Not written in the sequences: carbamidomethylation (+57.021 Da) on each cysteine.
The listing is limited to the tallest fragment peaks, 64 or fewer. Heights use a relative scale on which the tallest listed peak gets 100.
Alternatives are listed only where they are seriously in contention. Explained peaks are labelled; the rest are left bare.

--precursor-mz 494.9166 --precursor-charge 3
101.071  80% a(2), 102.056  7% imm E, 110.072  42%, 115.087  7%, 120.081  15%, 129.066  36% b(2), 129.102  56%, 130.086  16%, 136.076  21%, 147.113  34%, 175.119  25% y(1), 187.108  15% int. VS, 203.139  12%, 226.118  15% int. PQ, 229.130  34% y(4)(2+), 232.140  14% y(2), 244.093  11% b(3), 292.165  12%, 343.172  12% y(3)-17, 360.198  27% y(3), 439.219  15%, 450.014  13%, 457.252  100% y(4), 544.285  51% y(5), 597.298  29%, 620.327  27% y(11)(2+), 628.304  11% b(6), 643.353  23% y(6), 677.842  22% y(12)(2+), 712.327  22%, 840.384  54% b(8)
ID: GADVREPDVSPQGR (prob. 0.99)
PTMs: none
Theoretical neutral mass: 1481.7223 Da
Precursor error: +3.8 ppm
Matched intensity: 66%
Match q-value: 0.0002
Source protein: C-type mannose receptor 2 (MRC2, F6SEM5)
Protein's organism: Equus caballus

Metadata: Sample origin: Equus caballus. Sample conditions: material: synovial fluid; extract: ProteoMiner depleted. Enzyme used for proteolysis: trypsin. Which instrument? Q Exactive.